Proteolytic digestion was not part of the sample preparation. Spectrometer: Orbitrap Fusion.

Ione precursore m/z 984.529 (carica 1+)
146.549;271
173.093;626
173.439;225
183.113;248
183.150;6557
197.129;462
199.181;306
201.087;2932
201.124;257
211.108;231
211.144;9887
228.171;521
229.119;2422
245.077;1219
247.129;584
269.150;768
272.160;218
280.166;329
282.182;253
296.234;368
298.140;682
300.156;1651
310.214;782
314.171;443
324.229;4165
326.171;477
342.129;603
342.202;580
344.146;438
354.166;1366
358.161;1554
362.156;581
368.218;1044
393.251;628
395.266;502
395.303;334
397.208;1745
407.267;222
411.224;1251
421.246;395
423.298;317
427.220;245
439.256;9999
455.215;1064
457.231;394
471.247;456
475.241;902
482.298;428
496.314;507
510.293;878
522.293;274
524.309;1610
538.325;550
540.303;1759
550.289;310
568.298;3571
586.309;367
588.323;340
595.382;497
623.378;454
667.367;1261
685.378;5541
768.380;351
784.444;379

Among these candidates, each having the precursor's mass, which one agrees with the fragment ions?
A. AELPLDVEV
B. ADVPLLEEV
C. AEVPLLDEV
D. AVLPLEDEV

Choice C, AEVPLLDEV. The counts of b and y ions that match are 6 for A, 1 for B, 11 for C and 3 for D.

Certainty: very strong, 99%
Marked peaks:
- a2, 173.093
- b2, 201.087
- y2-H2O, 229.119
- y2, 247.129
- a3, 272.160
- b3, 300.156
- internal VPL, 310.214
- internal PLL, 324.229
- internal EVP, 326.171
- internal LLD, 342.202
- y3-H2O, 344.146
- internal LDE, 358.161
- y3, 362.156
- b4, 397.208
- internal VPLL, 423.298
- internal EVPL, 439.256
- y4-H2O, 457.231
- internal LLDE, 471.247
- y4, 475.241
- a5, 482.298
- b5, 510.293
- internal PLLDE, 568.298
- y5, 588.323
- a6, 595.382
- b6, 623.378
- y6-H2O, 667.367
- y6, 685.378
- y7, 784.444